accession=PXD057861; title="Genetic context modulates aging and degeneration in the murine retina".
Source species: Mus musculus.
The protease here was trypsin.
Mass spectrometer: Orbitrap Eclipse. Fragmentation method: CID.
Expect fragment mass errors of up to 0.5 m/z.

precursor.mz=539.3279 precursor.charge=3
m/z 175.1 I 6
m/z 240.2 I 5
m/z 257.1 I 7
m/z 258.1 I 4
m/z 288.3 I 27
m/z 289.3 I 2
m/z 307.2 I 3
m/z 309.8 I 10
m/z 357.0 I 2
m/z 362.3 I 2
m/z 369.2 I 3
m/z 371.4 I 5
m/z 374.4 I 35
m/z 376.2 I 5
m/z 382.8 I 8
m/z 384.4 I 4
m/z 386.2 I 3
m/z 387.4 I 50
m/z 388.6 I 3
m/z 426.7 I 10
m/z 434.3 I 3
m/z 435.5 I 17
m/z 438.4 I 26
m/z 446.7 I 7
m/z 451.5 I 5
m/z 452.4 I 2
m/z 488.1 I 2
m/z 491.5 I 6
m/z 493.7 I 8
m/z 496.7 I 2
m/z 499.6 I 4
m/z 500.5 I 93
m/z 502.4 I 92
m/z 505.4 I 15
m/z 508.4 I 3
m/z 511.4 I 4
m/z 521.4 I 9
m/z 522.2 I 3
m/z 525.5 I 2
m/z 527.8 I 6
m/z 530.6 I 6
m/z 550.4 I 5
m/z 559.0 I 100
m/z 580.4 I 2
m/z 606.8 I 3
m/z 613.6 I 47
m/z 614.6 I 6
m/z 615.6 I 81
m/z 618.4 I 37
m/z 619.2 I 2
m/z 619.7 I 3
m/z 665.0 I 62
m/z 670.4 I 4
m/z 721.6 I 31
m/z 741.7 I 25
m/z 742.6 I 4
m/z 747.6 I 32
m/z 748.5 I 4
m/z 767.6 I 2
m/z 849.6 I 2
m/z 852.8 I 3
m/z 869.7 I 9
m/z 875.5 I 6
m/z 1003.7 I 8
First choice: [+304.2071]-EALEQQILVLR (prob. 99%)
Modified residues: a TMTpro tag on the N-terminus; Elemental formula: C66[13C]7H127N17[15N]2O21; Share of listed intensity explained: 84%; Cleavages seen: 10 of 10; Observed mass: 1614.962 Da
Peak labels:
m/z 175.1 I 6 ?
m/z 240.2 I 5 ?
m/z 257.1 I 7 ?
m/z 258.1 I 4 ?
m/z 288.3 I 27 y2
m/z 289.3 I 2 ?
m/z 307.2 I 3 ?
m/z 309.8 I 10 b3^2+
m/z 357.0 I 2 ?
m/z 362.3 I 2 ?
m/z 369.2 I 3 ?
m/z 371.4 I 5 y6^2+
m/z 374.4 I 35 b4^2+
m/z 376.2 I 5 ?
m/z 382.8 I 8 ?
m/z 384.4 I 4 ?
m/z 386.2 I 3 ?
m/z 387.4 I 50 y3
m/z 388.6 I 3 y3 iso1
m/z 426.7 I 10 ?
m/z 434.3 I 3 b1
m/z 435.5 I 17 y7^2+
m/z 438.4 I 26 b5^2+
m/z 446.7 I 7 ?
m/z 451.5 I 5 ?
m/z 452.4 I 2 ?
m/z 488.1 I 2 ?
m/z 491.5 I 6 ?
m/z 493.7 I 8 b6-H2O^2+
m/z 496.7 I 2 ?
m/z 499.6 I 4 ?
m/z 500.5 I 93 y4
m/z 502.4 I 92 b6^2+
m/z 505.4 I 15 b2
m/z 508.4 I 3 ?
m/z 511.4 I 4 ?
m/z 521.4 I 9 ?
m/z 522.2 I 3 ?
m/z 525.5 I 2 ?
m/z 527.8 I 6 ?
m/z 530.6 I 6 ?
m/z 550.4 I 5 ?
m/z 559.0 I 100 b7^2+
m/z 580.4 I 2 ?
m/z 606.8 I 3 ?
m/z 613.6 I 47 y5
m/z 614.6 I 6 y5 iso1
m/z 615.6 I 81 b8^2+
m/z 618.4 I 37 b3
m/z 619.2 I 2 ?
m/z 619.7 I 3 ?
m/z 665.0 I 62 b9^2+
m/z 670.4 I 4 ?
m/z 721.6 I 31 b10^2+
m/z 741.7 I 25 y6
m/z 742.6 I 4 y6 iso1
m/z 747.6 I 32 b4
m/z 748.5 I 4 b4 iso1
m/z 767.6 I 2 ?
m/z 849.6 I 2 ?
m/z 852.8 I 3 ?
m/z 869.7 I 9 y7
m/z 875.5 I 6 ?
m/z 1003.7 I 8 b6